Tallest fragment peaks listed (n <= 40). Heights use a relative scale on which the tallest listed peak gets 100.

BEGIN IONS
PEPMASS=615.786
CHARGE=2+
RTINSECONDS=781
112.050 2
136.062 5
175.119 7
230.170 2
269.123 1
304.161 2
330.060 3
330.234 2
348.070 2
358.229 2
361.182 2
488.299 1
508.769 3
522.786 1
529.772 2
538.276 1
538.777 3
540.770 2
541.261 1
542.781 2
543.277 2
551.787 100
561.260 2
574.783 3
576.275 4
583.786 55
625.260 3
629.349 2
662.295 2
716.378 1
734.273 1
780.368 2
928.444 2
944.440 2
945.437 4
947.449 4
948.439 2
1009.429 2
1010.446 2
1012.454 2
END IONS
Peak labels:
m/z 175.119: y1 +R
m/z 304.161: y2 +E
m/z 625.260: y5 +SSM(+15.99)
m/z 358.229: b2 +(+229.16)-GA
m/z 780.368: b6
m/z 561.260: y5-CH4SO
m/z 629.349: b5-CH4SO
m/z 716.378: b6-CH4SO
m/z 330.234: a2
m/z 583.786: precursor-CH4SO^2
m/z 230.170: tag ion
Ranked matches:
1) (+229.16)-GAM(+15.99)TSSM(+15.99)ER (confidence 90%)
Cleavages seen: 5 of 8 | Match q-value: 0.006 | Neutral mass: 1229.557 Da

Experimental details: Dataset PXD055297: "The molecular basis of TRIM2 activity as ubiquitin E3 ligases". Organisms in this study: Homo sapiens and Mus musculus. Conditions of this sample: method: TMT isobaric labelling, high pH reversed-phase fractionation, nanoLC-MS/MS DDA; fraction: fraction 7. Digestion of the proteins employed trypsin. The fragmentation method was HCD.